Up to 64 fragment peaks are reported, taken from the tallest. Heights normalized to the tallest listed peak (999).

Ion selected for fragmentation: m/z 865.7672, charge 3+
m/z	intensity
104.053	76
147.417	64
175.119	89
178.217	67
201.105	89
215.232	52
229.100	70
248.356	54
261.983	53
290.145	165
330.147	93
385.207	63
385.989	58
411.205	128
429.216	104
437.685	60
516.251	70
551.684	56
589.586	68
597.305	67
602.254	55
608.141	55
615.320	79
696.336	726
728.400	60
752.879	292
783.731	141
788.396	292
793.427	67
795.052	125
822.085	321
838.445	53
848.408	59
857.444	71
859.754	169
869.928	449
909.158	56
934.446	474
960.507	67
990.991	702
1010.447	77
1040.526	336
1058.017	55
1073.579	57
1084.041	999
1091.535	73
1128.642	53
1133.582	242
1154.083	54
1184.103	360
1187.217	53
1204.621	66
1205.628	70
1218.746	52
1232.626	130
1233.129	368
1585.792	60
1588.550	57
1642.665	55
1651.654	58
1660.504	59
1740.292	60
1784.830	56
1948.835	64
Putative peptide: MPTVSVLEYALPQRPPQGPEDDR
ID confidence: 0.99
Competing matches: none
Chemical formula: C113H179N31O37S; Error: -0.0 ppm; Share of listed intensity explained: 79%; Cleavages seen: 14 of 22
Peaks accounted for:
* 104.053 = imm. M
* 175.119 = y1+
* 201.105 = a2+
* 229.100 = b2+
* 290.145 = y2+
* 330.147 = b3+
* 385.207 = int. PTVS
* 411.205 = b4-H2O+
* 429.216 = b4+
* 516.251 = b5+
* 597.305 = b6-H2O+
* 615.320 = b6+
* 696.336 = y12++
* 728.400 = b7+
* 752.879 = y13++
* 788.396 = y14++
* 793.427 = b14++
* 822.085 = y22+++
* 857.444 = b8+
* 859.754 = precursor-H2O+++
* 869.928 = y15++
* 934.446 = y16++
* 990.991 = y17++
* 1010.447 = y9+
* 1040.526 = y18++
* 1084.041 = y19++
* 1091.535 = b10+
* 1133.582 = y20++
* 1184.103 = y21++
* 1204.621 = b11+
* 1205.628 = b11+ iso1
* 1232.626 = y22++
* 1233.129 = y22++ iso1

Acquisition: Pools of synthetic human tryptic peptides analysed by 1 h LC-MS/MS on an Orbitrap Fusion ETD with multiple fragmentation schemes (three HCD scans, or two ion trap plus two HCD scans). Experimental condition: run type: standard. Fragmentation: HCD. The peptides are synthetic standards.